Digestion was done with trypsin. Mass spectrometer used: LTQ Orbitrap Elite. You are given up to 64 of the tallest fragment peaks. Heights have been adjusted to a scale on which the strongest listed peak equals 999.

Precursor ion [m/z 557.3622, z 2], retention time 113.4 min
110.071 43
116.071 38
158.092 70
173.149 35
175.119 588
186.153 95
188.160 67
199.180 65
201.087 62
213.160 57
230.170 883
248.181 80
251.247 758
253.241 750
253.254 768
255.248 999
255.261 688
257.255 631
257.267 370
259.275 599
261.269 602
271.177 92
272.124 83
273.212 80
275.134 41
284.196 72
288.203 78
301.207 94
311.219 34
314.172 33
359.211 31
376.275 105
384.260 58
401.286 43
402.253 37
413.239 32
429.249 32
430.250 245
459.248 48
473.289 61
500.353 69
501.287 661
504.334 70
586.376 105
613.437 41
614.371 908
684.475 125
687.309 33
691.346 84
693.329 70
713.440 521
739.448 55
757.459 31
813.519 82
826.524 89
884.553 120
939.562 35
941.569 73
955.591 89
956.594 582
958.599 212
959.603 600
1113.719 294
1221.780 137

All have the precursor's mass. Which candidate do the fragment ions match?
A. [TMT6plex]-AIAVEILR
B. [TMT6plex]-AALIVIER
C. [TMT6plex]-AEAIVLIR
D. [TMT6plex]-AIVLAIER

Candidate C, [TMT6plex]-AEAIVLIR. The b and y ion matches total 7 for A, 3 for B, 13 for C and 3 for D.

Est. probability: 0.99
Ion assignments:
175.12	y1+ +R
288.20	y2+ +I
401.29	y3+ +L
500.35	y4+ +V
613.44	y5+ +I
684.48	y6+ +A
813.52	y7+ +E
301.21	b1+ +[TMT6plex]-A
430.25	b2+ +E
501.29	b3+ +A
614.37	b4+ +I
713.44	b5+ +V
826.52	b6+ +L
158.09	y1-NH3+
271.18	y2-NH3+
384.26	y3-NH3+
273.21	a1+
402.25	a2+
473.29	a3+
586.38	a4+
1113.72	p+
284.20	AIV internal
314.17	EAI internal
413.24	EAIV internal
230.17	cleaved tag